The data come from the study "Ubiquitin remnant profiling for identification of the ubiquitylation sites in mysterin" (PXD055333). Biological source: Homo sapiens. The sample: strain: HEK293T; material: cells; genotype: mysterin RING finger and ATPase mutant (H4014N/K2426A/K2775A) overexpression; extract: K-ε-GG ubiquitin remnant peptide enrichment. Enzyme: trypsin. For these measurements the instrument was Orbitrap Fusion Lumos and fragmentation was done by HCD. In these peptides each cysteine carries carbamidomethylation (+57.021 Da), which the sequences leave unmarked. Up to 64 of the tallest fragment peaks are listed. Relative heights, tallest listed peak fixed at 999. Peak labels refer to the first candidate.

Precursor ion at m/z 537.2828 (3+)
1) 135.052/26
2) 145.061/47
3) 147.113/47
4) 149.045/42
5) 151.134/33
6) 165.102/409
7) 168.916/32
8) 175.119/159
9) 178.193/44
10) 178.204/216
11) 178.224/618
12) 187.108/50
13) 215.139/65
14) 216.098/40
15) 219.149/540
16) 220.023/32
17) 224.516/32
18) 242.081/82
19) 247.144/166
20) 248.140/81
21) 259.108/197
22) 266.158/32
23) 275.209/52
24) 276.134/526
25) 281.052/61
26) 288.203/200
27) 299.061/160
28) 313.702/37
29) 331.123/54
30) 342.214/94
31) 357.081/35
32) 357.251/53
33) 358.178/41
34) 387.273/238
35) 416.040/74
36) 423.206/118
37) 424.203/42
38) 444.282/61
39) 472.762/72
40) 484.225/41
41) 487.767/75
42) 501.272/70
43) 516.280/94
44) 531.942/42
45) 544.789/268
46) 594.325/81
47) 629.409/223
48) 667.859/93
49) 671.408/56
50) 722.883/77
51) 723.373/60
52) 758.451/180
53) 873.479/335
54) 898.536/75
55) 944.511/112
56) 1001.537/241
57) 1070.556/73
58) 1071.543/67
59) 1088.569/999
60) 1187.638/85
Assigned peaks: y1 +R = 175.12 | y2 +L = 288.20 | y3 +V = 387.27 | y4 +K[GG] = 629.41 | y5 +E = 758.45 | y6 +D = 873.48 | y7 +A = 944.51 | y7++ = 472.76 | y8 +G = 1001.54 | y8++ = 501.27 | y9 +S = 1088.57 | y9++ = 544.79 | y10 +V = 1187.64 | y10++ = 594.33 | y11++ +F = 667.86 | b2 +FQ = 276.13 | b3 +F = 423.21 | y9-H2O = 1070.56 | y9-NH3 = 1071.54 | y12-H2O++ = 722.88 | y12-NH3++ = 723.37 | b2-NH3 = 259.11 | a2 = 248.14 | internal SG = 145.06 | internal VS = 187.11 | internal SGA = 216.10 | internal FV-CO = 219.15 | internal FV = 247.14 | internal SGAD = 331.12 | internal K[GG]V = 342.21
First choice: FQFVSGADEK[GG]VLR - 99%
Molecular formula: C72H112N20O22; Calculated mass: 1608.8260 Da; Precursor error: +0.4 ppm; Protein: Elongator complex protein 2 (ELP2, Q6IA86); Residues: 450-462; Precursor neutral mass: 1608.827 Da